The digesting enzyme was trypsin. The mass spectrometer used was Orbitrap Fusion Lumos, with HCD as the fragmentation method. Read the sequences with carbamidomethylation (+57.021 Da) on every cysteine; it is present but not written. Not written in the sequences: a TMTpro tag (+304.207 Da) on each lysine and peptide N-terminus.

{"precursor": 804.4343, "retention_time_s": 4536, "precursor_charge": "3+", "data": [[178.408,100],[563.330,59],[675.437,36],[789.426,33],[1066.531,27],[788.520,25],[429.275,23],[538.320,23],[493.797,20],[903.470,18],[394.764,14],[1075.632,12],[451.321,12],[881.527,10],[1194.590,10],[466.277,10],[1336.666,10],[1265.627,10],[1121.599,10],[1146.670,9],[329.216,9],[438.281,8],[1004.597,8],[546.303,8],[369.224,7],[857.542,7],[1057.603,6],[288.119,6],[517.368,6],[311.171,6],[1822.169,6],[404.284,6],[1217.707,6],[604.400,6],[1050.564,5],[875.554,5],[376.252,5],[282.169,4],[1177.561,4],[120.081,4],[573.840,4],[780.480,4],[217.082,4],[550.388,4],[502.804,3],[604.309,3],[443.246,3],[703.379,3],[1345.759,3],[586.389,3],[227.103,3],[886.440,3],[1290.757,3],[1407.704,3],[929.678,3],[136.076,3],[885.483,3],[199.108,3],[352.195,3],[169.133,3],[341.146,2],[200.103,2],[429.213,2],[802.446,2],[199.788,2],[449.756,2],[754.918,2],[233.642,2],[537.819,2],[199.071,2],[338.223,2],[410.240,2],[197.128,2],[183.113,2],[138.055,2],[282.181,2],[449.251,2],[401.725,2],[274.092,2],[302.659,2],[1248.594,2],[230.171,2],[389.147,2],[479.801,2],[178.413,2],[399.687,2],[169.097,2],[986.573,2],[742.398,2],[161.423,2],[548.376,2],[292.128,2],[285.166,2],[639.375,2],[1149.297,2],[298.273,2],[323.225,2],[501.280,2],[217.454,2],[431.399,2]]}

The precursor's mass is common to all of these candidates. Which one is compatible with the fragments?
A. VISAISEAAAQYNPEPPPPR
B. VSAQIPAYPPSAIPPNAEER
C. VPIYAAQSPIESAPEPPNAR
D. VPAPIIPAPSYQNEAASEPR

The answer is A. Matched b and y ions by option: 23 for A, 1 for B, 1 for C and 1 for D.

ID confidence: almost certain, 99%
Marked peaks:
| m/z | ion |
|---|---|
| 136.076 | imm. Y |
| 199.071 | SE-H2O internal |
| 199.108 | PE-CO internal |
| 200.103 | AQ internal |
| 217.082 | SE internal |
| 227.103 | PE internal |
| 233.642 | y4²⁺ |
| 282.169 | y5²⁺ |
| 288.119 | SEA internal |
| 292.128 | QY internal |
| 341.146 | NPE internal |
| 352.195 | y3-NH3 |
| 369.224 | y3 |
| 404.284 | b1 |
| 449.251 | y4-NH3 |
| 466.277 | y4 |
| 517.368 | b2 |
| 546.303 | y5-NH3 |
| 563.330 | y5 |
| 586.389 | b3-H2O |
| 604.400 | b3 |
| 675.437 | b4 |
| 788.520 | b5 |
| 789.426 | y7 |
| 857.542 | b6-H2O |
| 875.554 | b6 |
| 886.440 | y8-NH3 |
| 903.470 | y8 |
| 1004.597 | b7 |
| 1066.531 | y9 |
| 1075.632 | b8 |
| 1146.670 | b9 |
| 1177.561 | y10-NH3 |
| 1194.590 | y10 |
| 1217.707 | b10 |
| 1248.594 | y11-NH3 |
| 1265.627 | y11 |
| 1336.666 | y12 |
| 1345.759 | b11 |
| 1407.704 | y13 |